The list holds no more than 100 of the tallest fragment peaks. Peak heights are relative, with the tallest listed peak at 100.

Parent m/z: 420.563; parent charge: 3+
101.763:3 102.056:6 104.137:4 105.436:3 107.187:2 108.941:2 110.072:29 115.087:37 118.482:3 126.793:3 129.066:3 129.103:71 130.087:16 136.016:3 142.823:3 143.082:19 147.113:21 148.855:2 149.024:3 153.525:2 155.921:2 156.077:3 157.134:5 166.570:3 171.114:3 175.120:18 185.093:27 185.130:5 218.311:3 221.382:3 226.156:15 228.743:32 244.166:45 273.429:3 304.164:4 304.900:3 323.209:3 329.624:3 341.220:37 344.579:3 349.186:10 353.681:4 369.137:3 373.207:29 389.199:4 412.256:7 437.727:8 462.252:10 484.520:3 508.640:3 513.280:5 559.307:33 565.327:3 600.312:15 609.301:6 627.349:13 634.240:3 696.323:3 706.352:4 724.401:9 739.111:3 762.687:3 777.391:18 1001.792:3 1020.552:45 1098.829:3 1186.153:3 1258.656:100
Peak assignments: 147.113: y1 +K; 244.166: y2 +P; 412.256: y4 +PA; 462.252: y8^2; 1020.552: y9 +P; 559.307: y10^2 +P; 373.207: y10^3; 143.082: b2 +AA; 129.103: y1-H2O; 130.087: y1-NH3; 226.156: y2-H2O; 115.087: a2; 609.301: PPREE internal; 706.352: PPPREE internal; 102.056: imm. E
What it could be:
1. AAPPPREEPAPK - 0.65
2. AAPPPREEAPPK - 0.35

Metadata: The specimen is from Mus musculus. Proteolysis was carried out with trypsin. MS used: Q Exactive HF. The peak lists were processed by MaxQuant, which moves fragments of known charge to their 1+ m/z.